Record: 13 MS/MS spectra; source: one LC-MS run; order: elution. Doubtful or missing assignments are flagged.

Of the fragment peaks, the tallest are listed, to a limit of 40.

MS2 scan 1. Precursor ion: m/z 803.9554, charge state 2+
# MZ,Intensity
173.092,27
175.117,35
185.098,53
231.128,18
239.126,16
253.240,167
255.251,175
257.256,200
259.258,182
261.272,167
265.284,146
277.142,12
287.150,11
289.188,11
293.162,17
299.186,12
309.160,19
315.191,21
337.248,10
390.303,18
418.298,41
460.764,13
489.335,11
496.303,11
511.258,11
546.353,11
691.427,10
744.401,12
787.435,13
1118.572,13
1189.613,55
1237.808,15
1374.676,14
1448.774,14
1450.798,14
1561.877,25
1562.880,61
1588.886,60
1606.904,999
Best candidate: [TMTpro]-IATTTAGAATATPR (prob. 90%)
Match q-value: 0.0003
Marked peaks: 175.117 y(1) | 744.401 y(8) | 1118.572 y(12) | 1189.613 y(13) | 418.298 b(1) | 489.335 b(2) | 691.427 b(4) | 390.303 a(1) | 1606.904 prec

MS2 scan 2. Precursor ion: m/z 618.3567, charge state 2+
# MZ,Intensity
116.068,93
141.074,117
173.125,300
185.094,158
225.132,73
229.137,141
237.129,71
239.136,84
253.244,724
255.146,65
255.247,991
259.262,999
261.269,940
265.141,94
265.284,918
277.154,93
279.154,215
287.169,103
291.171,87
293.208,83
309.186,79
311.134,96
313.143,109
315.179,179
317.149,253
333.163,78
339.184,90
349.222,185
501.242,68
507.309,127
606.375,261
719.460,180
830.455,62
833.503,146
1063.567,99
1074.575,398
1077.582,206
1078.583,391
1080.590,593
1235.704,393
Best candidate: [TMTpro]-TTVINMPR (prob. 90%)
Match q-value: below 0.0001
Marked peaks: 830.455 y(7) | 507.309 b(2) | 606.375 b(3) | 719.460 b(4) | 833.503 b(5) | 255.146 y(2)-NH3 | 1235.704 prec

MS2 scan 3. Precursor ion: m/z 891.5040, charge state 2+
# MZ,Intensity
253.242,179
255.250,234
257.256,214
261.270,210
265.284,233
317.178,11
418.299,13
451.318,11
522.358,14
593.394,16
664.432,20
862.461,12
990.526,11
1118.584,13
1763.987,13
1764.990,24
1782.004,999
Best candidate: [TMTpro]-LWEEQQAAAK[TMTpro] (prob. 90%)
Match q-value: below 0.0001
Marked peaks: 451.318 y(1) | 522.358 y(2) | 593.394 y(3) | 664.432 y(4) | 418.299 b(1) | 862.461 b(4) | 990.526 b(5) | 1118.584 b(6) | 1782.004 prec

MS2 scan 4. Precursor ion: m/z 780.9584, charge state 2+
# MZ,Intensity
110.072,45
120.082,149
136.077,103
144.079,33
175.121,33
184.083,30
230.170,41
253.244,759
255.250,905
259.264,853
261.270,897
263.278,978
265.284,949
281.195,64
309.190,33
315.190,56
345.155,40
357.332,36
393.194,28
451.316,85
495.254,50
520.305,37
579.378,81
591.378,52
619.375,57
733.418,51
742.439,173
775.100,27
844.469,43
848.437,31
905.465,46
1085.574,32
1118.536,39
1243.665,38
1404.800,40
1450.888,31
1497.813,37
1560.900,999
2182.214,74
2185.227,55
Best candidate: [TMTpro]-ELGIETYK[TMTpro] (prob. 55%)
Marked peaks: 451.316 y(1) | 844.469 y(4) | 136.077 imm. Y

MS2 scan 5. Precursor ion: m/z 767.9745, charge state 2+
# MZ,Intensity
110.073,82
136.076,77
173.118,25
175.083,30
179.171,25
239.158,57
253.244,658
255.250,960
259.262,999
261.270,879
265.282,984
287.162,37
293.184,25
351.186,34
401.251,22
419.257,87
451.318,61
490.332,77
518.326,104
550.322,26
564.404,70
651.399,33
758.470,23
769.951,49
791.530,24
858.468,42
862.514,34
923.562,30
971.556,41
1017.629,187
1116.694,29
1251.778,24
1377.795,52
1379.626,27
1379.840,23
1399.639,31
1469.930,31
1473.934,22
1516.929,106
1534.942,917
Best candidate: [TMTpro]-NVPENLLK[TMTpro] (prob. 90%)
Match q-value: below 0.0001
Species: Cricetulus griseus
Marked peaks: 451.318 y(1) | 564.404 y(2) | 791.530 y(4) | 1017.629 y(6) | 1116.694 y(7) | 419.257 b(1) | 518.326 b(2) | 858.468 b(5) | 971.556 b(6) | 490.332 a(2) | 1534.942 prec

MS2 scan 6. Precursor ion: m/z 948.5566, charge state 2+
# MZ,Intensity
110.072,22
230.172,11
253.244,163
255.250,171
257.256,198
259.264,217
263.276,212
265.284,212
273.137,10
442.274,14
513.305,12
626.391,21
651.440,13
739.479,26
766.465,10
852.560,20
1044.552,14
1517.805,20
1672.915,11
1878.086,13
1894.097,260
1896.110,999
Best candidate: [TMTpro]-HALIIYDDLSK[TMTpro] (prob. 90%)
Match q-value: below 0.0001
Marked peaks: 651.440 y(3) | 766.465 y(4) | 1044.552 y(6) | 442.274 b(1) | 513.305 b(2) | 626.391 b(3) | 739.479 b(4) | 852.560 b(5) | 1896.110 prec | 110.072 imm. H

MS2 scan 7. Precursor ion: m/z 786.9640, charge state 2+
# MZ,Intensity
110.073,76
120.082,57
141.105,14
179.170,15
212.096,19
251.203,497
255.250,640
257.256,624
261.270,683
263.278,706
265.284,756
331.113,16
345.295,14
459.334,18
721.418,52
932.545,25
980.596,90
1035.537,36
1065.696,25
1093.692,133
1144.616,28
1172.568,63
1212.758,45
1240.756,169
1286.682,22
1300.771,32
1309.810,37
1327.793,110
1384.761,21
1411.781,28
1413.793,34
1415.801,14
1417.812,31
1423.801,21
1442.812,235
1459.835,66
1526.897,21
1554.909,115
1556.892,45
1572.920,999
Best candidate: [TMTpro]-K[TMTpro]NELFSNL (prob. 90%)
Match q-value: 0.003
Species: Cricetulus griseus
Marked peaks: 980.596 b(3) | 1093.692 b(4) | 1240.756 b(5) | 1327.793 b(6) | 721.418 b(7)^2 | 1423.801 b(7)-H2O | 1065.696 a(4) | 1212.758 a(5) | 1572.920 prec | 120.082 imm. F

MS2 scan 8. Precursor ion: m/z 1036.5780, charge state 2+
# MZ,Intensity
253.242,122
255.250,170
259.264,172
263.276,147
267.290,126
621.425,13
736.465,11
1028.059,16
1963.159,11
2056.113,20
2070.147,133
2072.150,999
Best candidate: [TMTpro]-FLADQQSEIDGLK[TMTpro] (prob. 60%)
Marked peaks: 621.425 y(3) | 736.465 y(4) | 1028.059 prec-NH3^2 | 2072.150 prec

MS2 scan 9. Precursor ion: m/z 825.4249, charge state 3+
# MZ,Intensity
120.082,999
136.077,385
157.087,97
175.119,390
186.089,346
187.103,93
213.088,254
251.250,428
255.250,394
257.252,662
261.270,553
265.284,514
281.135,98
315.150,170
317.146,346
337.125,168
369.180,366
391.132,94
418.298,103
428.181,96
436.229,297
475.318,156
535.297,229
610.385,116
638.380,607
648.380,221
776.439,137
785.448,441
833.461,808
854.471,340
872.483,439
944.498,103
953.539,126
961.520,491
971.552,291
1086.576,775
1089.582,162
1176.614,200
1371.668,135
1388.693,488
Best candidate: [TMTpro]-LGYFSVDPDSQQGQLVFNR (prob. 99%)
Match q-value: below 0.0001
Marked peaks: 175.119 y(1) | 436.229 y(3) | 535.297 y(4) | 648.380 y(5) | 776.439 y(6) | 833.461 y(7) | 961.520 y(8) | 1089.582 y(9) | 1176.614 y(10) | 1388.693 y(12) | 418.298 b(1) | 475.318 b(2) | 638.380 b(3) | 785.448 b(4) | 872.483 b(5) | 971.552 b(6) | 1086.576 b(7) | 944.498 y(8)-NH3 | 1371.668 y(12)-NH3 | 854.471 b(5)-H2O | 953.539 b(6)-H2O | 610.385 a(3) | 186.089 int. QG | 213.088 int. DP | 120.082 imm. F | 136.077 imm. Y

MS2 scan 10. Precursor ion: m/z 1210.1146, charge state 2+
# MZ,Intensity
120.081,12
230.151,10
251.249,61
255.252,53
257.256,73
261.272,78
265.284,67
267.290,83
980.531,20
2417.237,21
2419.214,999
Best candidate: [TMTpro]-TLQDAFPGAFGDLYTQNTR (prob. 60%)
Marked peaks: 980.531 b(6) | 2419.214 prec | 120.081 imm. F

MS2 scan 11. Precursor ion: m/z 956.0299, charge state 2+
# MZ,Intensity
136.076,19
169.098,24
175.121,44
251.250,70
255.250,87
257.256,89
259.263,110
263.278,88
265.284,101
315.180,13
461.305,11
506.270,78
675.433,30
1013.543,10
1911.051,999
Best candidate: [TMTpro]-GVTLPELYLDPAYR (prob. 90%)
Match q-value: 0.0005
Species: Cricetulus griseus
Marked peaks: 175.121 y(1) | 506.270 y(4) | 461.305 b(2) | 675.433 b(4) | 1911.051 prec | 136.076 imm. Y

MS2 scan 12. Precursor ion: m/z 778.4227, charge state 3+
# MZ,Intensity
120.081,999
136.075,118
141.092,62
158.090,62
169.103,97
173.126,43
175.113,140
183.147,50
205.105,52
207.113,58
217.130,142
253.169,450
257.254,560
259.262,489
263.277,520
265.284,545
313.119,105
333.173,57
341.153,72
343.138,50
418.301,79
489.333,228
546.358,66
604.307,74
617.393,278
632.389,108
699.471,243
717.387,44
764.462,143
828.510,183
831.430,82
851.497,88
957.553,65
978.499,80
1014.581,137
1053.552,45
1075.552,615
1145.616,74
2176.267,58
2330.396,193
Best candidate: [TMTpro]-IAPLEEGMLPFNLAETQR (prob. 99%)
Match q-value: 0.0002
Marked peaks: 604.307 y(5) | 717.387 y(6) | 831.430 y(7) | 978.499 y(8) | 1075.552 y(9) | 418.301 b(1) | 489.333 b(2) | 699.471 b(4) | 828.510 b(5) | 957.553 b(6) | 1014.581 b(7) | 1145.616 b(8) | 158.090 y(1)-NH3 | 120.081 imm. F
Probably mixed in: [TMTpro]-LAGAFSSDTSFF/2 at m/z 777.39, with 546.358 b(3) | 617.393 b(4) | 764.462 b(5) | 851.497 b(6) | 1053.552 b(8)

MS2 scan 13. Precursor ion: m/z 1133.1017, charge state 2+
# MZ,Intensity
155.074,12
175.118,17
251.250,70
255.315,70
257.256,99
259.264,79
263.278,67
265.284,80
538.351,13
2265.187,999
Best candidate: [TMTpro]-QMAEIAVNAVLTVADMER (prob. 60%)
Marked peaks: 175.118 y(1) | 2265.187 prec

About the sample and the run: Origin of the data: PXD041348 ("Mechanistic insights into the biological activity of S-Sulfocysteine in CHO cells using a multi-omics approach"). Origin (species): Cricetulus griseus. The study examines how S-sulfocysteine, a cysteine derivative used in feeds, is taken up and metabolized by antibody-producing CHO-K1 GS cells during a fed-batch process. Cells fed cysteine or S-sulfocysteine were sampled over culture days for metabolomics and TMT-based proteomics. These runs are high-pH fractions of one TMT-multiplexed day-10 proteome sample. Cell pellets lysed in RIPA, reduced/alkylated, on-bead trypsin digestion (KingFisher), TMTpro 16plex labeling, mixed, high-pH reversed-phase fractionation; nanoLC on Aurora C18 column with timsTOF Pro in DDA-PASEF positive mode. Recorded for this sample: run type: fraction series; strain: CHO-K1 GS; material: cells; extract: tryptic peptides, high pH reversed-phase fraction; fraction: fraction 3. The sample was digested using trypsin. Instrument = timsTOF Pro.